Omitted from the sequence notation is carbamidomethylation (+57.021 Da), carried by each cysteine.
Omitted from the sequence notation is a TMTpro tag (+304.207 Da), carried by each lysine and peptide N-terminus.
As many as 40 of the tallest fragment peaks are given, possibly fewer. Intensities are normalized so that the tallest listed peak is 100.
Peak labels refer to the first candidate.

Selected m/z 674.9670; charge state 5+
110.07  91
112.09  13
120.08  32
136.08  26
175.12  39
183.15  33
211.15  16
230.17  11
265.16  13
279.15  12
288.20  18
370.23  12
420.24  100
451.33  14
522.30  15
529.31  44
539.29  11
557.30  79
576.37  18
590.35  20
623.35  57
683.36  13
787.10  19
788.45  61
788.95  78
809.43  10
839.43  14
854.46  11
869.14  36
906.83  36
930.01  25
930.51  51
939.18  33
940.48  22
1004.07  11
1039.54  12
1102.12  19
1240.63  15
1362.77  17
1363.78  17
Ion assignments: 420.24 (b1+) | 110.07 (Imm-H) | 557.30 (b2+) | 788.95 (y14++ M+1) | 788.45 (y14++) | 623.35 (y5+) | 930.51 (y17++ M+1) | 529.31 (a2+) | 175.12 (y1+) | 183.15 (int. PL-CO) | 120.08 (Imm-F) | 136.08 (Imm-Y) | 930.01 (y17++) | 940.48 (y8+) | 288.20 (y2+) | 1363.78 (y12+ M+1) | 1362.77 (y12+) | 211.15 (int. PL) | 522.30 (y4+) | 839.43 (y7+) | 683.36 (b9++) | 112.09 (Imm-R-NH3) | 279.15 (b2++) | 1039.54 (y9+) | 539.29 (b2-H2O+)
Ranked matches:
1. DHPLMDRPVFPADGRPLLVTTDTAYLR 99%
Modifications: only the fixed ones
Monoisotopic mass: 3369.7828 Da
Bond coverage: 13 of 26
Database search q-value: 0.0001
Source protein: Semaphorin-4F (Sema4f, Q9Z123)
Position in protein: 416-442
Measured neutral mass: 3369.799 Da
Order taken from the database: P3-V9, P11-D13, G14-R15, P16-L18, T21-D22, A24-Y25

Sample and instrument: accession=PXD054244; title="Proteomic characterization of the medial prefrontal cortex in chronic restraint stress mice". The biological material was derived from Mus musculus. Sample conditions: material: medial prefrontal cortex. Peptides were produced with trypsin as the protease. Source instrument: Orbitrap Fusion Lumos.